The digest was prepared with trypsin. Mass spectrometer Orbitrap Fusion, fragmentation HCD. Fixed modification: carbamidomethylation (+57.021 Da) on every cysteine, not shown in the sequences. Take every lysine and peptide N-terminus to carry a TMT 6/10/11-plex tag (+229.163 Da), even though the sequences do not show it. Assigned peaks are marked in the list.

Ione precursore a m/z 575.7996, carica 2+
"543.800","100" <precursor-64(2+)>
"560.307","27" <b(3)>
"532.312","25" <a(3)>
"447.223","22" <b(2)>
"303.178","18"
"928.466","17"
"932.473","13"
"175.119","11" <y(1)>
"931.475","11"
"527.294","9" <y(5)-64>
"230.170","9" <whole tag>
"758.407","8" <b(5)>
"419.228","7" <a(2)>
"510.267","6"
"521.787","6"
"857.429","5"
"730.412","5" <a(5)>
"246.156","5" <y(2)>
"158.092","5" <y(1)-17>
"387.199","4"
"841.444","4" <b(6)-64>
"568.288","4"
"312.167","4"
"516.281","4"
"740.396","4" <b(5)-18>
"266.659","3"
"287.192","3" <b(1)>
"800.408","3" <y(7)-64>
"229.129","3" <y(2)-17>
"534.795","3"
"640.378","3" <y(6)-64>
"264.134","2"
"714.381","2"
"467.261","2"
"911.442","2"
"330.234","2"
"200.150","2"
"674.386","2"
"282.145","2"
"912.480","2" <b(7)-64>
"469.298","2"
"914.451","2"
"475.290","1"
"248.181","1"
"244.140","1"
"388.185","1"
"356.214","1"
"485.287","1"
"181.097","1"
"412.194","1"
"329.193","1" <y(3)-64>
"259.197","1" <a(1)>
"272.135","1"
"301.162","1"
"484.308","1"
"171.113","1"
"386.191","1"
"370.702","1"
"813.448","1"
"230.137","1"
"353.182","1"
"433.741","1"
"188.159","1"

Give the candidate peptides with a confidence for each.
GCIPTM(ox)AR, 0.99

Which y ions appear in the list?
y1 and y2.

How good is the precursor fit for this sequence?
Error in ppm: +0.8 (calculated m/z 575.7991).

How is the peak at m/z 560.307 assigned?
You are looking at b(3) at m/z 560.307, which corresponds to the first 3 residues (GCI), charge 1+.

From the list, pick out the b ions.
b1, b2, b3 and b5.